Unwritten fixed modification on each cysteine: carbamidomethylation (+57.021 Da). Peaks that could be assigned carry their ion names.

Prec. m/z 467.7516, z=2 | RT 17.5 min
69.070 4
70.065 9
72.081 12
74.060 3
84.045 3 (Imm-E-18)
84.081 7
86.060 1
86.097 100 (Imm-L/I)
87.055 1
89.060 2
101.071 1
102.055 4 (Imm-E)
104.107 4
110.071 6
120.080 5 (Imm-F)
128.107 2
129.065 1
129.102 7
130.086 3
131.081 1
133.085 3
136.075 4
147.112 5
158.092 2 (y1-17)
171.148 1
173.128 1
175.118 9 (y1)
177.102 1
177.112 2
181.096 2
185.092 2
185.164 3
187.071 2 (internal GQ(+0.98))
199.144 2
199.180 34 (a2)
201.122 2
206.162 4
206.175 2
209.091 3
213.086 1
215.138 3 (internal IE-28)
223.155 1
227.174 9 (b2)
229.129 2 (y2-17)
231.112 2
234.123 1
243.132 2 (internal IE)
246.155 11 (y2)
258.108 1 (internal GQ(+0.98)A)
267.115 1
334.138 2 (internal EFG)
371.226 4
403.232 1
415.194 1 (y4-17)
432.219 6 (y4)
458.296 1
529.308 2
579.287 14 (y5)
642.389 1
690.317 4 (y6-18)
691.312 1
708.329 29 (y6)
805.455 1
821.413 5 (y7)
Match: IIEFGQ(+0.98)AR, 98%
Modified residues: deamidation on Q6; Molecular formula: C42H67N11O13; Monoisotopic mass: 933.4920 Da; Precursor mass error: -3.6 ppm; Bonds covered: 6 of 7; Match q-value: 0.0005; Protein: Titin (Ttn, A2ASS6); Position in protein: 33178-33185; Organism: Mus musculus; Observed mass: 933.489 Da; Residues the ladder does not order: G5-Q6

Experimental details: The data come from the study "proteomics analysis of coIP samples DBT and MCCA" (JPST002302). The sample was taken from Mus musculus. Recorded for this sample: genotype: wild type; treatment: anti-MCCA antibody pull-down. Cleaved with trypsin. The instrument in this experiment was Q Exactive; ions were fragmented by HCD.